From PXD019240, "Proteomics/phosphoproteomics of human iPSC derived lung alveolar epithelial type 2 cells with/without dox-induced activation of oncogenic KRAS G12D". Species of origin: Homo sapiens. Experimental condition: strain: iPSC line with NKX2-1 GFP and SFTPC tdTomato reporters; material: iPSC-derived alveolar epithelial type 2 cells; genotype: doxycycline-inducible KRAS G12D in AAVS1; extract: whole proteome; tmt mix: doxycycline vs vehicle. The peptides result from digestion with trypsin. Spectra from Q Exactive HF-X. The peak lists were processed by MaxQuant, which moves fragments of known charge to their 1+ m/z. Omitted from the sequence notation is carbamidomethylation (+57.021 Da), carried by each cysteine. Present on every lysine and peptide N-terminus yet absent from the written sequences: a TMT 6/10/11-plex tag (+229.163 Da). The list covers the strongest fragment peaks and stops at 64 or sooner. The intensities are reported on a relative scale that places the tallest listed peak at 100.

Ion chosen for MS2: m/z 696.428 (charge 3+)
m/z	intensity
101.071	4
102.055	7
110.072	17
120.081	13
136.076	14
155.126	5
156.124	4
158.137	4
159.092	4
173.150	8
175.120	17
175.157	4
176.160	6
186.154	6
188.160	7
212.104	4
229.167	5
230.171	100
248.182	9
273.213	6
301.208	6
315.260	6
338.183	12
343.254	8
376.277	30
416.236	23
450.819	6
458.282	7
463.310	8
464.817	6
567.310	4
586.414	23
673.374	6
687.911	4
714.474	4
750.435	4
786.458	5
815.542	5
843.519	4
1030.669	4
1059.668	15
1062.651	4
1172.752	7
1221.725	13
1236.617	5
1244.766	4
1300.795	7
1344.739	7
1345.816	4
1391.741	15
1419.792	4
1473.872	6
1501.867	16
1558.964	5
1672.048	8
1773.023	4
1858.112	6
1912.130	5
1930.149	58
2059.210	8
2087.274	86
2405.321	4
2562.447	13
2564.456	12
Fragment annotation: 101.071 -> immonium Q | 102.055 -> immonium E | 230.171 -> intact tag | 273.213 -> a(1) | 301.208 -> b(1) | 376.277 -> y(1) | 416.236 -> b(2) | 586.414 -> y(3) | 673.374 -> b(5) | 714.474 -> y(4) | 786.458 -> b(6) | 843.519 -> y(5) | 1244.766 -> b(8) | 1473.872 -> a(10) | 1501.867 -> b(10) | 1558.964 -> y(10) | 1672.048 -> y(11) | 2087.274 -> parent
Peptide call: ADLSGITKEQPLK
Posterior probability: 99%
Chemical formula: C85[13C]12H166N19[15N]3O27
Matched intensity: 47%
Bonds covered: 9 of 12
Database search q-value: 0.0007
Stretches of unproven order: S4-G5, T7-K8, P11-L12